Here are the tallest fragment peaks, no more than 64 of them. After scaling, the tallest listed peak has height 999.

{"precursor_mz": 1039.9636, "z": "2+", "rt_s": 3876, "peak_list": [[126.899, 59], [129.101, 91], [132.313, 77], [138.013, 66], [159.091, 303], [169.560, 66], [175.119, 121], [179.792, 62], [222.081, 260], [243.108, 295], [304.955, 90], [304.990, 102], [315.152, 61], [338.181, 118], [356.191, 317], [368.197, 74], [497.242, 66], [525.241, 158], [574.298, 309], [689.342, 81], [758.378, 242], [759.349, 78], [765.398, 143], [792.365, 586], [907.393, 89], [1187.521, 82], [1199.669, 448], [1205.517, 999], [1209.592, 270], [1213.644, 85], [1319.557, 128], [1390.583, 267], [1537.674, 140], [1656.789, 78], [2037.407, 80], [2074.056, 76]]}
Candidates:
#1 QNLWFANPGGSN(deam)SMPSQSR [near certain, 99%]
Modified residues: deamidation on N12
Molecular formula: C88H131N27O30S
Precursor mass error: -7.2 ppm
Explained intensity: 61%
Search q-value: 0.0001
Species: Mus musculus
Residues whose order the peaks leave open: Q1-N2, P8-S11, S13-M14, P15-S18
Assigned peaks: y1 175.12; y5 574.30; y7 792.37; y8 907.39; y12 1205.52; y13 1319.56; y14 1390.58; y15 1537.67; b2 243.11; b3 356.19; b5 689.34; y12-H2O 1187.52; b3-H2O 338.18; b4-NH3 525.24; imm. W 159.09

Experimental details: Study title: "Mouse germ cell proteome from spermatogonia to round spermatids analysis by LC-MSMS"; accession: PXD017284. The specimen is from Mus musculus. Digestion: trypsin. Peptides were fragmented with HCD and the spectra were recorded on Q Exactive HF.